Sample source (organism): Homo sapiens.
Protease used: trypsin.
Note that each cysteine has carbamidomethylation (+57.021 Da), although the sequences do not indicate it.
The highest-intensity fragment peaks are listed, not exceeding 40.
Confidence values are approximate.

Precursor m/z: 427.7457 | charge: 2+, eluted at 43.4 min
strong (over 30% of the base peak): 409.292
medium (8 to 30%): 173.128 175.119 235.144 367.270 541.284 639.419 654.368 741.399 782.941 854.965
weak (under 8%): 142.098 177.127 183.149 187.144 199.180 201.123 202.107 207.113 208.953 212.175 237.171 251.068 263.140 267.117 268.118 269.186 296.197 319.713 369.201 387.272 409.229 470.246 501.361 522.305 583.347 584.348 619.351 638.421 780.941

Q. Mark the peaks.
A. y1 +R at 175.119, y3 +GH at 369.201, y4 +T at 470.246, y5 +A at 541.284, y6 +L at 654.368, y7 +S at 741.399, b2 +IS at 201.123, b3-H2O at 296.197, a2 at 173.128

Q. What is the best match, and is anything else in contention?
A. ISLATGHR - 99%

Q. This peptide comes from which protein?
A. Annexin A6 (ANXA6, P08133), residues 502 to 509.

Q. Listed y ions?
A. y1, y3, y4, y5, y6 and y7.

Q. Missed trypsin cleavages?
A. It has none.